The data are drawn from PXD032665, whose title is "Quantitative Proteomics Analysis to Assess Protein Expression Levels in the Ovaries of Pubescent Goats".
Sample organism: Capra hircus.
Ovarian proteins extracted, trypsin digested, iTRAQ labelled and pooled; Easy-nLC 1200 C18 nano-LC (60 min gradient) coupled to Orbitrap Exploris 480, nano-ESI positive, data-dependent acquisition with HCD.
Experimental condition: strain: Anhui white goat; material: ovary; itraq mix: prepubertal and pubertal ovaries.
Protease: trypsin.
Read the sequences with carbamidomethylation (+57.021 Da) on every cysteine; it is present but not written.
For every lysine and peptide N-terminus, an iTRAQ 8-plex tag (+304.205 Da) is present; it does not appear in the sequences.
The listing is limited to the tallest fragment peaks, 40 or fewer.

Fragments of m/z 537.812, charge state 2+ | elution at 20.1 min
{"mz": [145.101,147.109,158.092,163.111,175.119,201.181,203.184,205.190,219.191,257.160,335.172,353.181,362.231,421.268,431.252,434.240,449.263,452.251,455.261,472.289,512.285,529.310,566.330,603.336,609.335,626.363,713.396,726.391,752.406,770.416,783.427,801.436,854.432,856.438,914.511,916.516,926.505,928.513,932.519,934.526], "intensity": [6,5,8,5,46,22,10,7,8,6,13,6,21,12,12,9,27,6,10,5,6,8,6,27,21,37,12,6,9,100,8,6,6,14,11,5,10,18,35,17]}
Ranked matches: {"GSPGPTVR": "99%"}
Elemental formula: C39[13C]7H79N14[15N]O14
Calculated monoisotopic mass: 1073.6136 Da
Bonds covered: 6 of 7
Precursor neutral mass: 1073.609 Da
Order not shown by the fragments: P5-T6
Ions assigned:
- 175.119: y1+
- 472.289: y4+
- 529.310: y5+
- 626.363: y6+
- 713.396: y7+
- 362.231: b1+
- 449.263: b2+
- 603.336: b4+
- 801.436: b6+
- 158.092: y1-NH3+
- 257.160: y2-NH3+
- 455.261: y4-NH3+
- 512.285: y5-NH3+
- 609.335: y6-NH3+
- 431.252: b2-H2O+
- 783.427: b6-H2O+
- 421.268: a2+
- 353.181: internal PGPT
- 452.251: internal PGPTV